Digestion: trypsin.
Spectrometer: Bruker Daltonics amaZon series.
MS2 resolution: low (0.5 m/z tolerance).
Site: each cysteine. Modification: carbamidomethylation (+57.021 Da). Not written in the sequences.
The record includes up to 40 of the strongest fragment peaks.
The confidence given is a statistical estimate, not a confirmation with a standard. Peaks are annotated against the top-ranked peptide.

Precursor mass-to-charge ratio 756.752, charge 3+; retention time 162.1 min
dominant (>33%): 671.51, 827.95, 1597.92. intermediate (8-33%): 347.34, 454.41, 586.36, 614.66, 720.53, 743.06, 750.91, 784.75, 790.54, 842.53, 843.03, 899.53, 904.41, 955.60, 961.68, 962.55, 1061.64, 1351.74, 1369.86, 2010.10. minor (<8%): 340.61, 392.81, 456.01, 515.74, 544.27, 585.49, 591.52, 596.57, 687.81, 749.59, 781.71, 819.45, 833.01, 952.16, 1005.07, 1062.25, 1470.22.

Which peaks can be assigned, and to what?
  347.34 y3
  614.66 y6
  671.51 y7
  784.75 y8
  392.81 y8++
  899.53 y9
  515.74 y10++
  544.27 y11++
  842.53 y16++
  955.60 y18++
  585.49 b6
  591.52 b11++
  1369.86 b13
  743.06 b14++
  1597.92 b15
  827.95 b16++
  961.68 b19++
  1005.07 b20++
  1061.64 b21++
  596.57 y6-H2O
  454.41 b5-H2O
  1351.74 b13-H2O
  790.54 b15-H2O++
  750.91 precursor-H2O+++

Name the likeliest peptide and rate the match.
GSITLIPHNTFGMDLGPGLSIK
Estimated confidence: secure

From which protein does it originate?
Electron transfer flavoprotein, subunit alpha (etfA1, A0A975B9G1), residues 85 to 106.

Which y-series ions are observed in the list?
y3, y6, y7, y8, y9, y10, y11, y16 and y18.

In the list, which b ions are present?
b6, b11, b13, b14, b15, b16, b19, b20 and b21.